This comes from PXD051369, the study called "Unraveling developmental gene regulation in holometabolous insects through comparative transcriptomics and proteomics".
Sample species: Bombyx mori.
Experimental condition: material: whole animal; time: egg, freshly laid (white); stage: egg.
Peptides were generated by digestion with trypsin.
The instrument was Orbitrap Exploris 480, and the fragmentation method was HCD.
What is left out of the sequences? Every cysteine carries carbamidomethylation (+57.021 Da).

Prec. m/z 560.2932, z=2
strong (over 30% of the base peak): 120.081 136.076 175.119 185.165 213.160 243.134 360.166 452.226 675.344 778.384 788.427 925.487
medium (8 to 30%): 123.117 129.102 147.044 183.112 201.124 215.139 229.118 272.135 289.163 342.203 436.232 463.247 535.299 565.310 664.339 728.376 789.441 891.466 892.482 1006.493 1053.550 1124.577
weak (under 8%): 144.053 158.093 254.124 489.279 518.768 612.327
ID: LDLNEVNFR 0.98
Formula: C49H78N14O16
Error: -0.2 ppm
Intensity explained: 26%
Precursor neutral mass: 1118.572 Da
Annotation:
175.12,y1
120.08,Imm-F
778.38,y6
201.12,a2
229.12,b2
891.47,y7
1006.49,y8
664.34,y5
342.20,b3
535.30,y4
436.23,y3
158.09,y1-NH3